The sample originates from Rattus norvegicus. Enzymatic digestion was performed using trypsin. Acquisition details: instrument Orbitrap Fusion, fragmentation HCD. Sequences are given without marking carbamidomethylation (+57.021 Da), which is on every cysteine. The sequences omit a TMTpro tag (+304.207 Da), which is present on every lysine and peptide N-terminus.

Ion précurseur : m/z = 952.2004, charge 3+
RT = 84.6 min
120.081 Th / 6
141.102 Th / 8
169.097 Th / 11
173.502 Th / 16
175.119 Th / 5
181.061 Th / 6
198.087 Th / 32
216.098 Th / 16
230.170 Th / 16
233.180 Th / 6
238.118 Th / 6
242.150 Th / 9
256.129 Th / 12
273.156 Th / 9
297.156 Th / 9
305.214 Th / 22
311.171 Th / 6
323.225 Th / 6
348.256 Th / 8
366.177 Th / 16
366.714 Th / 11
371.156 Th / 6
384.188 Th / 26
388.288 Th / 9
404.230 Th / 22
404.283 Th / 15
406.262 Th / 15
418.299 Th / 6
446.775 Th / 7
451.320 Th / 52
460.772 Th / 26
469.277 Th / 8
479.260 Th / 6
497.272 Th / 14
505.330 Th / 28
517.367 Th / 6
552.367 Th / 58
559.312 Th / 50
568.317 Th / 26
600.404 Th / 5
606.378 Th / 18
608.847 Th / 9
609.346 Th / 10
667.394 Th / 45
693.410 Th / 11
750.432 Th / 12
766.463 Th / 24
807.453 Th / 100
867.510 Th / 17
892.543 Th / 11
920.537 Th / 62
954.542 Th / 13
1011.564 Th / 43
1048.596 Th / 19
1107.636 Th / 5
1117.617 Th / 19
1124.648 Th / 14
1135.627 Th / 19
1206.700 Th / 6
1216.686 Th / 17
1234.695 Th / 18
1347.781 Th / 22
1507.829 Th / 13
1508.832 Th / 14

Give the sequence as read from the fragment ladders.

The precursor is at m/z 952.2004, its charge is 3+, and its neutral mass is 2853.579 Da.

y series from the C-terminal end, starting value H2O + H+ (19.018):
y1 451.320: +432.302 = K(+304.21)
y2 552.367: +101.047 = T
y3 667.394: +115.027 = D
y4 766.463: +99.069 = V
y5 867.510: +101.047 = T
y6 954.542: +87.032 = S
y7 1011.564: +57.022 = G
y8 1124.648: +113.084 = L/I
y ion 1507.829: +383.181 = an unread stretch
Subtracting the last y ion from MH+: 1346.76 = an unread stretch

b ions: N-terminus first, starting mass one proton (1.007):
b1 406.262: +405.255 = T with the terminal +304.21
b2 505.330: +99.068 = V
b3 606.378: +101.048 = T
b4 693.410: +87.032 = S
b5 750.432: +57.022 = G
b6 807.453: +57.021 = G
b7 920.537: +113.084 = L/I
b8 1048.596: +128.059 = Q
b9 1135.627: +87.031 = S
b10 1234.695: +99.068 = V
b11 1347.781: +113.086 = L/I

Putting the steps together: TVTSGGLQSVL{383.181}LGSTVDTK. This is not a full sequence. Read L as L or I.

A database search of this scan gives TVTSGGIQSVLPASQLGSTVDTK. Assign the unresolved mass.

383.181 Da is PASQ, whose residues add up to 383.180.
Whole peptide: calculated 2853.594 Da, measured 2853.579.

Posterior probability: 99%
What each peak is:
internal PA-CO: 141.102
internal PA: 169.097
internal QS-H2O: 198.087
internal QS: 216.098
internal PAS-H2O: 238.118
internal IQ: 242.150
internal PAS: 256.129
cleaved tag: 305.214
internal PASQ: 384.188
b1+: 406.262
y1+: 451.320
internal PASQL: 497.272
b2+: 505.330
y2+: 552.367
b3+: 606.378
y3+: 667.394
b4+: 693.410
b5+: 750.432
y4+: 766.463
b6+: 807.453
y5+: 867.510
a7+: 892.543
b7+: 920.537
y6+: 954.542
y7+: 1011.564
b8+: 1048.596
a9+: 1107.636
b9-H2O+: 1117.617
y8+: 1124.648
b9+: 1135.627
a10+: 1206.700
b10-H2O+: 1216.686
b10+: 1234.695
b11+: 1347.781
y12+: 1507.829
y12+ isotope: 1508.832